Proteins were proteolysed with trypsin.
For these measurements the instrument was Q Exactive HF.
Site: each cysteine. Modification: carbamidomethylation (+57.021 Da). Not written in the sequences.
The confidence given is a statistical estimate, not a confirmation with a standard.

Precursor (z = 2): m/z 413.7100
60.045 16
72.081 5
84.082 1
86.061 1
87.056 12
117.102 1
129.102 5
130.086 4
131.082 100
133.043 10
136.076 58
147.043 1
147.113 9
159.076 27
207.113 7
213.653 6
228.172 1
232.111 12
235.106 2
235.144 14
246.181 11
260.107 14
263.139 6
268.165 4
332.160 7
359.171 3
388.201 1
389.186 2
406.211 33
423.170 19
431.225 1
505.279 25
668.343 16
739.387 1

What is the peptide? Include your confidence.
#1 SAYVCVK | confident, 99%

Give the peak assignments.
131.082 (a2), 136.076 (imm. Y), 406.211 (y3), 159.076 (b2), 505.279 (y4), 423.170 (YVC internal), 60.045 (a1), 668.343 (y5), 235.144 (YV-CO internal), 260.107 (VC internal), 232.111 (VC-CO internal), 246.181 (y2), 133.043 (imm. C(cam)), 147.113 (y1), 207.113 (AY-CO internal), 263.139 (YV internal), 129.102 (y1-H2O), 72.081 (imm. V), 130.086 (y1-NH3), 235.106 (AY internal), 389.186 (y3-NH3), 388.201 (y3-H2O), 84.082 (imm. K-NH3), 739.387 (y6), 228.172 (y2-H2O)

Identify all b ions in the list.
b2.

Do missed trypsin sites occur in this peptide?
Zero.

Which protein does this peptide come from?
Uncharacterized protein (DPMN_108189, A0A9D4QKP6), residues 285 to 291.